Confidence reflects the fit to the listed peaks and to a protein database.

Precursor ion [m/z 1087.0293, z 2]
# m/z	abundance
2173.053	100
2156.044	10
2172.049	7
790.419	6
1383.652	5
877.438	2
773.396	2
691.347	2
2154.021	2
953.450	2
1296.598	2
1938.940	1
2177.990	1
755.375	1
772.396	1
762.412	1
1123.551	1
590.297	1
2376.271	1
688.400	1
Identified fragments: [(688.40, "y6"), (1296.60, "y11"), (1383.65, "y12"), (1938.94, "y17"), (590.30, "b5"), (691.35, "b6"), (790.42, "b7"), (877.44, "b8"), (772.40, "b7-H2O"), (773.40, "b7-NH3"), (762.41, "a7"), (2173.05, "prec")]
First choice: YAQLNTVSSSW(diox)TDATLQQK [0.35]
Neutral mass: 2172.044 Da

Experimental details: The sample under study is from Phytophthora nicotianae. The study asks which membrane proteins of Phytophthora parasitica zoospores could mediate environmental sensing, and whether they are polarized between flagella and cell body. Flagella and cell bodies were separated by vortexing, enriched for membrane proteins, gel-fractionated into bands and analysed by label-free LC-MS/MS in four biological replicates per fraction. Digestion was done with trypsin. Note that the instrument was timsTOF Pro.